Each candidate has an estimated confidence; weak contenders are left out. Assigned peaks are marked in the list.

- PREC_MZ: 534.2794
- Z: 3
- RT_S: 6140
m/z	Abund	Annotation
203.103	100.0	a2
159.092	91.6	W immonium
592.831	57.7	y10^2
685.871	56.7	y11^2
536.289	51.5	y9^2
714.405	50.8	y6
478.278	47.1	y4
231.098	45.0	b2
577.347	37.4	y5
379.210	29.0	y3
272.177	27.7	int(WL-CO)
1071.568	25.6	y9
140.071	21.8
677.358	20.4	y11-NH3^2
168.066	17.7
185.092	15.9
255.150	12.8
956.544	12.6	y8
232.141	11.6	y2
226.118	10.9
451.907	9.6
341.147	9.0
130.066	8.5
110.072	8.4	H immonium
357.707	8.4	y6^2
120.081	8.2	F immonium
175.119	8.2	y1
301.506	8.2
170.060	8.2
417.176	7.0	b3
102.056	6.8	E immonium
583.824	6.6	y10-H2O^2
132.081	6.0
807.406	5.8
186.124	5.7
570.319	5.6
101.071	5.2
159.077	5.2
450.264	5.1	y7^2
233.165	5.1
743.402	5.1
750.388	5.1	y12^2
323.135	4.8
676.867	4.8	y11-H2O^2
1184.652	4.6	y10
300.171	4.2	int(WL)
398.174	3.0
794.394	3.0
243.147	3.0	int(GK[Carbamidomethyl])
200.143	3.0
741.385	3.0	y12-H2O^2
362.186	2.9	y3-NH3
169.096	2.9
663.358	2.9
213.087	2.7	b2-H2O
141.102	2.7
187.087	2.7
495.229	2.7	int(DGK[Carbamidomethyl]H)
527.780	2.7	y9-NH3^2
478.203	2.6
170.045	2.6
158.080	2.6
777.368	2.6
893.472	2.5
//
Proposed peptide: TEWLDGK[Carbamidomethyl]HVVFGR
Confidence in the match: highly likely, 90%
Formula: C73H109N21O20 | Calculated mass: 1599.8158 Da | Precursor mass error: +0.4 ppm | Bond coverage: 12 of 12 | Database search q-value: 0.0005 | Observed mass: 1599.816 Da | Residues the ladder does not order: none

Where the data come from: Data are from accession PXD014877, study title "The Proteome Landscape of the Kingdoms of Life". Experimental condition: organism: Gallus gallus; fraction: high-pH fraction 7. Digest: trypsin. For these measurements the instrument was Q Exactive and fragmentation was done by HCD.